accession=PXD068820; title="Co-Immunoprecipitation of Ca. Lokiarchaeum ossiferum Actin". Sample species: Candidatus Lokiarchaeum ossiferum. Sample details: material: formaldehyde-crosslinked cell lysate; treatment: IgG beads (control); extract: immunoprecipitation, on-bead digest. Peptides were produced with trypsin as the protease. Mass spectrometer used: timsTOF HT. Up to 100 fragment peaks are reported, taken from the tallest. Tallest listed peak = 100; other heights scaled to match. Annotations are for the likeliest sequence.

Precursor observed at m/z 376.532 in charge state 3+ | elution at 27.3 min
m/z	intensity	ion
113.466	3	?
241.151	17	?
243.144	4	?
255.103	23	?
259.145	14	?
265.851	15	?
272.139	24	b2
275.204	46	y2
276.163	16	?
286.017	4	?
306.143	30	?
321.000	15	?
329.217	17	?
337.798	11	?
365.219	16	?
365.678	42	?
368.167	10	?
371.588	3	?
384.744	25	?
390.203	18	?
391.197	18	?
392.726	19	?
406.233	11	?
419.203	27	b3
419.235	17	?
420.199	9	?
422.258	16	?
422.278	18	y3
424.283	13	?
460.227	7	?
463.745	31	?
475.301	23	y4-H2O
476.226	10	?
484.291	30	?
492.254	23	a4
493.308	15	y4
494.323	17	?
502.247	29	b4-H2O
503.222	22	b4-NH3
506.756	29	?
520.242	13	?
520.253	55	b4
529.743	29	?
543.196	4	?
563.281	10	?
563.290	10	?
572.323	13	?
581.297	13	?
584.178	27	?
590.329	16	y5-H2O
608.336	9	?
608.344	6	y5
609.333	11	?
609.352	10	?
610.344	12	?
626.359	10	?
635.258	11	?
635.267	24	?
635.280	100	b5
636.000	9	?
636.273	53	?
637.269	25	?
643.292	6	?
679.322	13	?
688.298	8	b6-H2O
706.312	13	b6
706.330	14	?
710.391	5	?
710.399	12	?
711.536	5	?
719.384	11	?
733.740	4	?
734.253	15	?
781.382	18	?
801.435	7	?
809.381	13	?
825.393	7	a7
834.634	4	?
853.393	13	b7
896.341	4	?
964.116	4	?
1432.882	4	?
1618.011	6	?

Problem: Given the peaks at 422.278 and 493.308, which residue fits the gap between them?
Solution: The residue mass of alanine (A) is 71.037, which matches the gap of 71.030.

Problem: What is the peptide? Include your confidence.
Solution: DRFTDAFKK, confident, 99%

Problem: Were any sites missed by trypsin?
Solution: Count: 2. Location: after R2 and K8.